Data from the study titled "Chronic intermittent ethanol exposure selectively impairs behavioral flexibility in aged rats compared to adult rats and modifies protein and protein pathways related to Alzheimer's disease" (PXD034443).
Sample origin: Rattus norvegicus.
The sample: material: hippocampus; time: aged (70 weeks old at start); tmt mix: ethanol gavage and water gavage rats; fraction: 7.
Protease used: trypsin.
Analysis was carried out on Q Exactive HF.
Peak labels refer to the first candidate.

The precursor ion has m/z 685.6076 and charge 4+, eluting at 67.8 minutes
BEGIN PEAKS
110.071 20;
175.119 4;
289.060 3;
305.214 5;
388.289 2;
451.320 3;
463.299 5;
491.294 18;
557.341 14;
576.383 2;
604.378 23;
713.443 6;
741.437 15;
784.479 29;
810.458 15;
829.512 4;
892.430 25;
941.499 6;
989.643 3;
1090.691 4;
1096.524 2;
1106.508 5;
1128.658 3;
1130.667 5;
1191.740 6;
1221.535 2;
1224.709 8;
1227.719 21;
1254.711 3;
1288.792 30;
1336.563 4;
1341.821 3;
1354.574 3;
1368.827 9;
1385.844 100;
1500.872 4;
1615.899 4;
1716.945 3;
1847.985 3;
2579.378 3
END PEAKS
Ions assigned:
110.071: imm. H
175.119: y1
289.060: internal HC[Trioxidation]
305.214: whole tag
463.299: a1
491.294: b1
557.341: y5
576.383: a2
604.378: b2
713.443: a3
741.437: b3
829.512: internal PPTTK[TMTpro]
892.430: b4
989.643: y6
1090.691: y7
1106.508: b6-H2O
1191.740: y8
1221.535: b7-H2O
1288.792: y9
1336.563: b8-H2O
1354.574: b8
1368.827: y10-NH3
1385.844: y10
1500.872: y11
1615.899: y12
1716.945: y13
1847.985: y14
Best match: [TMTpro]-WLHC[Trioxidation]MTDDPPTTK[TMTpro]PLTAR
How sure: fairly confident
Calculated monoisotopic mass: 2738.4017 Da
Bonds covered: 14 of 17
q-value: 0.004